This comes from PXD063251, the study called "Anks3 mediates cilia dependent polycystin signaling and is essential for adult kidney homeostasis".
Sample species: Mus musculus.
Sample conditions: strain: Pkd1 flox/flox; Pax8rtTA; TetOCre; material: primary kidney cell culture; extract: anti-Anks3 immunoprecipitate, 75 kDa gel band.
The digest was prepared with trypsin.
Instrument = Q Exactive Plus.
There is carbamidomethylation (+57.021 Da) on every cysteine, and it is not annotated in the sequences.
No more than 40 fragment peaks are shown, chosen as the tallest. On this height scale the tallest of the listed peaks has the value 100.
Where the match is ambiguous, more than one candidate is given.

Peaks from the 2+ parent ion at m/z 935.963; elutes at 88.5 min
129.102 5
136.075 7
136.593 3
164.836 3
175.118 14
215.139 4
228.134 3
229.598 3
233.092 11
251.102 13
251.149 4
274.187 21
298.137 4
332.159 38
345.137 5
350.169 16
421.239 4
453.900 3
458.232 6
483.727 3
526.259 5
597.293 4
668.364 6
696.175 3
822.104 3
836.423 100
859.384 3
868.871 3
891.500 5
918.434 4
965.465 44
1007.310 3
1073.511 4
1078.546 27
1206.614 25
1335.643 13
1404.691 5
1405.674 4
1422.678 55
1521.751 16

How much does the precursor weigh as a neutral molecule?
The value is 1869.911 Da, the product of (m/z − 1.00728) and 2.

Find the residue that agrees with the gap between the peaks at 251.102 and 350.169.
Gap: 99.067 | Match: valine (V) | Residue mass: 99.068

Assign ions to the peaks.
y1 (175.118); y4 (526.259); y5 (597.293); y8 (836.423); y9 (965.465); y10 (1078.546); y11 (1206.614); y12 (1335.643); y13 (1422.678); y14 (1521.751); b2 (251.102); b3 (350.169); b2-H2O (233.092); b3-H2O (332.159); int EPA (298.137); int SEQ (345.137); imm. Y (136.075)

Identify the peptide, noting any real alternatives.
1. YSVVSEQLEPAAASTYR | 99%

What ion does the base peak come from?
m/z 836.423 = y8; the last 8 residues (PAAASTYR), charge 1+.

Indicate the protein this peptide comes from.
Plakophilin-3 (Pkp3, Q9QY23), residues 195 to 211.

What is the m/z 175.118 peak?
The signal at m/z 175.118 corresponds to y1, namely the last residue (R), charge 1+.